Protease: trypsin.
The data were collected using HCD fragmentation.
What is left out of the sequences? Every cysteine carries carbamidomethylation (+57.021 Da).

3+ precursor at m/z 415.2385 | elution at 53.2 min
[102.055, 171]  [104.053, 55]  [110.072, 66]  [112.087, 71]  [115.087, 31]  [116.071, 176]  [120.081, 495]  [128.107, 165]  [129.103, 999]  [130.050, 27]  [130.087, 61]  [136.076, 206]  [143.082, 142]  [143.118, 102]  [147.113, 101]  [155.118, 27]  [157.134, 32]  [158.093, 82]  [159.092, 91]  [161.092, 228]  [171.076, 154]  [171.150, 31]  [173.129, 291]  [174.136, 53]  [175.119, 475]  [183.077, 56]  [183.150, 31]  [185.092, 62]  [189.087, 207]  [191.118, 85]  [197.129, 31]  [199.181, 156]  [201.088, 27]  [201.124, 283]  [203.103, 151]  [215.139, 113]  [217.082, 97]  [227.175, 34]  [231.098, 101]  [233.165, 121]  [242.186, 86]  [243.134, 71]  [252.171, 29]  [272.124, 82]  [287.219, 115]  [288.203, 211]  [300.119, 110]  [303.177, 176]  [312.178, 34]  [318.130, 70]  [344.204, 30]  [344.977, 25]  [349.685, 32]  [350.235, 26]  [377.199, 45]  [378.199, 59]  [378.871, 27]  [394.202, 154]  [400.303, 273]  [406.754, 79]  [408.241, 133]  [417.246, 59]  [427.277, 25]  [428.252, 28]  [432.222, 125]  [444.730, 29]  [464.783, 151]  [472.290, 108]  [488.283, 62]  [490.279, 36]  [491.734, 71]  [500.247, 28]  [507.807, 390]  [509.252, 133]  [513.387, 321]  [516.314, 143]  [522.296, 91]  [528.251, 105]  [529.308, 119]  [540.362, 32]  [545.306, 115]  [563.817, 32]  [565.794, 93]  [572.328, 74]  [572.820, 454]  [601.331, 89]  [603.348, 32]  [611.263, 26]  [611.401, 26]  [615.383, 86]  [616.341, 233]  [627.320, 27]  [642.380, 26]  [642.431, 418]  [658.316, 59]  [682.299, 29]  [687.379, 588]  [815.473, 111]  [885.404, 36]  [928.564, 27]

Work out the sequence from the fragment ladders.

The 3+ precursor ion, m/z 415.2385, has neutral mass 1242.694 Da.

y ions read from the C-terminal end; the starting point is water plus a proton (19.018):
y1 175.119: +156.101 = R
y2 303.177: +128.058 = Q
y3 432.222: +129.045 = E
y4 545.306: +113.084 = L/I
y5 616.341: +71.035 = A
y6 687.379: +71.038 = A
y7 815.473: +128.094 = K
y8 928.564: +113.091 = L/I
Subtracting the last y ion from MH+: 315.14 = perhaps E + W (order unknown)

These singly charged ions give only part of the sequence: {315.14}LKAALEQR. L is written for L/I.

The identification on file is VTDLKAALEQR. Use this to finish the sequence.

VTD accounts for the 315.14 gap (calc. 315.143).
Calculated mass 1242.693 Da; observed 1242.694 Da.

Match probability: 99%
Annotation: 175.12 is y1, 303.18 is y2, 432.22 is y3, 545.31 is y4, 616.34 is y5, 687.38 is y6, 815.47 is y7, 408.24 is y7^2+, 928.56 is y8, 464.78 is y8^2+, 522.30 is y9^2+, 572.82 is y10^2+, 201.12 is b2, 158.09 is y1-17, 563.82 is y10-18^2+, 173.13 is a2, 428.25 is int. DLKA, 102.06 is E immonium, 112.09 is R-17 immonium